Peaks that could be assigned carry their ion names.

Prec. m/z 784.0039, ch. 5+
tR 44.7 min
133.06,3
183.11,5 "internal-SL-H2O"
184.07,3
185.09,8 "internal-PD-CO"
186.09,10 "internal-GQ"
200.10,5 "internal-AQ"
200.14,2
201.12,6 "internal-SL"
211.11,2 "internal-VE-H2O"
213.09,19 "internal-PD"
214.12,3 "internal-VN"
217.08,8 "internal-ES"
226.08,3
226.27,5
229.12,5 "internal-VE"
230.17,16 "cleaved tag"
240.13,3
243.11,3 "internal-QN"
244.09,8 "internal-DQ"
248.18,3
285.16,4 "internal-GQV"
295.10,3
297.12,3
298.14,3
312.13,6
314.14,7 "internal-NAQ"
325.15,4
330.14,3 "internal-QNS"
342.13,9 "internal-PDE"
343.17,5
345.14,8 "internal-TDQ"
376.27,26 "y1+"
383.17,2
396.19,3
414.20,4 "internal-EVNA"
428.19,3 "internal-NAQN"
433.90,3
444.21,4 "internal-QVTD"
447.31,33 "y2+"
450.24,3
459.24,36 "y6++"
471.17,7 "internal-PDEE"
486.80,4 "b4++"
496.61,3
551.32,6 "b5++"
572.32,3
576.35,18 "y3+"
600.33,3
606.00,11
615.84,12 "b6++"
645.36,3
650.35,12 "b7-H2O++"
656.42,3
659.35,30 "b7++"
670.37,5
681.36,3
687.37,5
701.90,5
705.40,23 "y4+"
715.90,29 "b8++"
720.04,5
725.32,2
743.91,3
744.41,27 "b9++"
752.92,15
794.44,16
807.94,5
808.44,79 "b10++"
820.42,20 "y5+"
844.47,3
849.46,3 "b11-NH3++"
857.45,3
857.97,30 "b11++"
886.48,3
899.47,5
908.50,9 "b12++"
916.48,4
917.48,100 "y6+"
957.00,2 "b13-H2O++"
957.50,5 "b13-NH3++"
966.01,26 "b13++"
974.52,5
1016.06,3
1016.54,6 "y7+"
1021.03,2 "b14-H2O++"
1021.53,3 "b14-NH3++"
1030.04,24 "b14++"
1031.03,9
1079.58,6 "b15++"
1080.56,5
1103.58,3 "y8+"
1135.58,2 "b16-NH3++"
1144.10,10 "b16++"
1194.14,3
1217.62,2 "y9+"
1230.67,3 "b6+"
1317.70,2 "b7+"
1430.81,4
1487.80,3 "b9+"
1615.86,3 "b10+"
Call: [TMT6plex]-QK[TMT6plex]QEEESLGQVTDQVEVNAQNSVPDEEAK[TMT6plex] [99%]
Theoretical neutral mass: 3914.9954 Da | Precursor error: -3.1 ppm | Backbone bonds with an ion: 22 of 28 | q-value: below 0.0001 | Observed mass: 3914.983 Da | Order taken from the database: Q1-E4, V17-Q20

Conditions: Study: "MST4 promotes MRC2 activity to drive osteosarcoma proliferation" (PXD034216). The sample analysed here came from Homo sapiens. Recorded for this sample: strain: SaOS-2; material: osteosarcoma cells; tmt mix: MST4 overexpression and empty vector control, three replicates each. Protein digestion was performed with trypsin. Recorded with HCD fragmentation (instrument: Orbitrap Fusion).